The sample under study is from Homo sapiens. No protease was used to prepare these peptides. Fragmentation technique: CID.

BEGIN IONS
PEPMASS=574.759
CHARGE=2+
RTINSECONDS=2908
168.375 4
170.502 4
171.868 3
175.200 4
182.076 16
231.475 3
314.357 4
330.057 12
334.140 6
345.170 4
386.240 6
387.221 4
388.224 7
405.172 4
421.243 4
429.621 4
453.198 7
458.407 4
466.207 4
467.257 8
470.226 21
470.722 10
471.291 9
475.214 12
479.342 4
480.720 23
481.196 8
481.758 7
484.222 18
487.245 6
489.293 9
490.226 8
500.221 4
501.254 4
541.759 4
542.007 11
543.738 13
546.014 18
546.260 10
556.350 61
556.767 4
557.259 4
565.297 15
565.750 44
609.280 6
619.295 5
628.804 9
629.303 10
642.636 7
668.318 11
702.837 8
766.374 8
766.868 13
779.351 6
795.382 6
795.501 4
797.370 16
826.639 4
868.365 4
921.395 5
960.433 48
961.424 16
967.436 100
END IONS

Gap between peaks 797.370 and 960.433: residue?
The residue mass of tyrosine (Y) is 163.063, which matches the gap of 163.063.

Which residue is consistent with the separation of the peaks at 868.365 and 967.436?
Here the gap is 99.071, a match for valine (V) with its residue mass of 99.068.

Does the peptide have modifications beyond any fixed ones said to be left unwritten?
No modification to report.

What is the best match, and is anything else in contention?
TSYEKSDGVY
Probability correct: 0.99

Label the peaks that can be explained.
334.140 is b3-H2O; 453.198 is y4; 475.214 is b9-H2O++; 480.720 is y8++; 481.196 is b4; 484.222 is b9++; 565.750 is precursor-H2O++; 609.280 is b5; 668.318 is y6; 779.351 is y7-H2O; 797.370 is y7; 868.365 is b8; 960.433 is y8; 967.436 is b9

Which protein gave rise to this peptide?
High affinity immunoglobulin epsilon receptor subunit gamma (FCER1G, P30273), residues 56 to 65.

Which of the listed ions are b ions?
b4, b5, b8 and b9.